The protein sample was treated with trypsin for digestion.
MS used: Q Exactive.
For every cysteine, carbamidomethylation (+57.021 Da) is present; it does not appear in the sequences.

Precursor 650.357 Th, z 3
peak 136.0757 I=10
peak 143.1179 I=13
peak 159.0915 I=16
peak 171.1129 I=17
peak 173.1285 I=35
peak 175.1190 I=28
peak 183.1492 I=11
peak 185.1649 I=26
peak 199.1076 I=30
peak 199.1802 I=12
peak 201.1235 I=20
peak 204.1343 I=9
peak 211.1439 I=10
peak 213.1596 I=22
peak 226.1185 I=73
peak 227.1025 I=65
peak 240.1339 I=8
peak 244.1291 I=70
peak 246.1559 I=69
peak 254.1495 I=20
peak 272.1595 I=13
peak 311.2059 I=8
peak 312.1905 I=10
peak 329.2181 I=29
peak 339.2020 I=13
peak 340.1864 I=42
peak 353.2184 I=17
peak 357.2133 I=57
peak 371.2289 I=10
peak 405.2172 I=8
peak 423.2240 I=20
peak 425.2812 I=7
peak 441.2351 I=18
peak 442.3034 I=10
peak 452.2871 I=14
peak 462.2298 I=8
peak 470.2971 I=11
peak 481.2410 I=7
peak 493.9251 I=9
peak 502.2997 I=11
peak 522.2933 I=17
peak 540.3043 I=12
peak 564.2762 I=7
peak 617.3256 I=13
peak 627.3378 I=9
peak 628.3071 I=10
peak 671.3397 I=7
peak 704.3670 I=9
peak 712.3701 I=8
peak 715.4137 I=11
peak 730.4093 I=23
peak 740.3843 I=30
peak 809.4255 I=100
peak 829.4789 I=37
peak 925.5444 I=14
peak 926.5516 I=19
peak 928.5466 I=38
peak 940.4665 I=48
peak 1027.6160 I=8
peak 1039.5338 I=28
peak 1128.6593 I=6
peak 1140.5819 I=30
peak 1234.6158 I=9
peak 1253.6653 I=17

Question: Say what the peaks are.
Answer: [(173.1285, "internal-TV-CO"), (175.1190, "y1"), (183.1492, "internal-IP-CO"), (185.1649, "internal-VI-CO"), (199.1076, "internal-PE-CO"), (201.1235, "internal-TV"), (211.1439, "internal-IP"), (213.1596, "internal-VI"), (226.1185, "b3-H2O"), (227.1025, "internal-PE"), (244.1291, "b3"), (246.1559, "y2"), (329.2181, "a4"), (339.2020, "b4-H2O"), (340.1864, "internal-IPE"), (357.2133, "b4"), (405.2172, "y7^2+"), (441.2351, "internal-PELT"), (442.3034, "a5"), (452.2871, "b5-H2O"), (462.2298, "y4"), (470.2971, "b5"), (540.3043, "internal-PELTV"), (564.2762, "internal-PHITD"), (627.3378, "y11^2+"), (671.3397, "internal-PELTVM"), (712.3701, "y6"), (740.3843, "y13^2+"), (809.4255, "y7"), (940.4665, "y8"), (1039.5338, "y9"), (1140.5819, "y10"), (1253.6653, "y11")]

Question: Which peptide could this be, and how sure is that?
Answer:
- GSVIIPELTVMPHITDAR [99%]

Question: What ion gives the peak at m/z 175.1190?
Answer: The identity of the m/z 175.1190 peak is y1: the last residue (R), charge 1+.

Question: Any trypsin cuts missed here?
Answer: No.